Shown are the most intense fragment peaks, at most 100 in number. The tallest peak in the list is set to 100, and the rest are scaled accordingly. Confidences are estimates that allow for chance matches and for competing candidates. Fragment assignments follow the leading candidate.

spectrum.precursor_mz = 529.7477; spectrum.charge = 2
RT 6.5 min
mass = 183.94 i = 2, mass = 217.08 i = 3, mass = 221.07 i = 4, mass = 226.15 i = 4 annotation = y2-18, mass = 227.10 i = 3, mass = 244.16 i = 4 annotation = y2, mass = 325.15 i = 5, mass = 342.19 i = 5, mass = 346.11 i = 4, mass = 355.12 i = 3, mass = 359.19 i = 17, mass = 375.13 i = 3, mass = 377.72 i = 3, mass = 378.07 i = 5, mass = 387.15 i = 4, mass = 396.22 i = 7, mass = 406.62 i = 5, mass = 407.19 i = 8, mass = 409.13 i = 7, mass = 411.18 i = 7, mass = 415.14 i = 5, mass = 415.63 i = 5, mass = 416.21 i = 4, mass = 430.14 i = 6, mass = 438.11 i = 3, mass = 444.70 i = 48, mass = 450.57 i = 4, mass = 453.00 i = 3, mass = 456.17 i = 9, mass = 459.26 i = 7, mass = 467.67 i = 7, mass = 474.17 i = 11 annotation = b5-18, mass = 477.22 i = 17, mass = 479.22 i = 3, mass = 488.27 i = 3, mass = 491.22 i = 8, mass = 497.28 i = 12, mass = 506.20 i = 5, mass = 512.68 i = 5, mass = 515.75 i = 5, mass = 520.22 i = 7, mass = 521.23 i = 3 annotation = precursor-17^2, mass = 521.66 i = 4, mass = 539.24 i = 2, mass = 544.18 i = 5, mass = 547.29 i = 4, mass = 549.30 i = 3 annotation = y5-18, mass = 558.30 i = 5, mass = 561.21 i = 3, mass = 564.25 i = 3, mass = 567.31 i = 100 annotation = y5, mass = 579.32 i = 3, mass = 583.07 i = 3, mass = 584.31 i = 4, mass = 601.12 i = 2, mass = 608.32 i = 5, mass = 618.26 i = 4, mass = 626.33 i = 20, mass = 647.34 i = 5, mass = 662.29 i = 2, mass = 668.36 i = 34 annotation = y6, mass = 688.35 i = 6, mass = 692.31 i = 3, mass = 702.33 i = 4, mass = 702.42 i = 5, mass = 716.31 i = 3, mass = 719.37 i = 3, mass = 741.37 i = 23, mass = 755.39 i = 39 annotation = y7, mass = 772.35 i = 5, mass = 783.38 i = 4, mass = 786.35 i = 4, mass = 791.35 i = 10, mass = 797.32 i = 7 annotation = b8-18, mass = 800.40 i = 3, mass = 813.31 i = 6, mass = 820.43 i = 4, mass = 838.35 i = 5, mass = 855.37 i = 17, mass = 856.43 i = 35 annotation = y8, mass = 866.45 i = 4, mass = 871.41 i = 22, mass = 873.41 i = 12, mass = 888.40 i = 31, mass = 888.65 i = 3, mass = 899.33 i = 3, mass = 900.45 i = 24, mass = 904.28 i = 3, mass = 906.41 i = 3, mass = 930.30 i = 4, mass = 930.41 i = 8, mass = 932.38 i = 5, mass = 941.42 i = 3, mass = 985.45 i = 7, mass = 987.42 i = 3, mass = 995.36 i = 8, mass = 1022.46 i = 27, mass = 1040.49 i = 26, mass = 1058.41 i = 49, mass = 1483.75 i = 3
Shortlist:
1) SDTSTPPEPK	99%
Elemental formula: C44H71N11O19 | Precursor error: -11.3 ppm | Backbone bonds with an ion: 5 of 9 | Protein: Chitin biosynthesis protein CHS5 (PDIGIT_LOCUS12456, A0A9W4UR74) | Protein's organism: Periconia digitata | Precursor neutral mass: 1057.481 Da

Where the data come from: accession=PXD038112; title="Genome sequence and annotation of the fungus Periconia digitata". Origin (species): Periconia digitata. Conditions of this sample: strain: Y3 (CNCM I-4278); material: mycelium. Digestion protease: trypsin. The mass spectrometer used for acquisition was timsTOF Pro.